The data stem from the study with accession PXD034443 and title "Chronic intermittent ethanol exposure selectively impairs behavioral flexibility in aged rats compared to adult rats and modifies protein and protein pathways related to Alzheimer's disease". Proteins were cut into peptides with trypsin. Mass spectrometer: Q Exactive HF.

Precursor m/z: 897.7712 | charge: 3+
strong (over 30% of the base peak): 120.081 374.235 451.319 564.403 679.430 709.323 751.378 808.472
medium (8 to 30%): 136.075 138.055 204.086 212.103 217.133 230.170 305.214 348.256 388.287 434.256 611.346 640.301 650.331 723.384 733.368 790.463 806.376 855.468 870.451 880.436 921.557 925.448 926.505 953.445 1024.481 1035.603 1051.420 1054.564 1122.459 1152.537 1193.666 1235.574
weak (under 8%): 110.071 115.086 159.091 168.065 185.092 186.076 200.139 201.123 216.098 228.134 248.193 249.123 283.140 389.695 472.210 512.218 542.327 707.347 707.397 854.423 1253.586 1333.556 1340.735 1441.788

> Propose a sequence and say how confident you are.
(tmtpro)-S(ph)PAS(ph)PFAQTFGTNLEDIK(tmtpro)
Confidence: 99%

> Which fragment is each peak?
ion	m/z
imm(F)	120.081
int. NL-28	200.139
int. TN	216.098
int. NL	228.134
int. TF	249.123
cleaved tag	305.214
y1	451.319
b1	472.210
b3-98	542.327
y2	564.403
b3	640.301
y3	679.430
b4-98	709.323
y4-18	790.463
b5-98	806.376
y4	808.472
y5	921.557
b6-98	953.445
b7-98	1024.481
y6	1035.603
b6	1051.420
b7	1122.459
b8-98	1152.537
y8	1193.666
b9-98	1253.586
b9-18	1333.556
y9	1340.735
y10	1441.788

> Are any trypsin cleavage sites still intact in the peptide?
No, none.

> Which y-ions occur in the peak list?
y1, y2, y3, y4, y5, y6, y8, y9 and y10.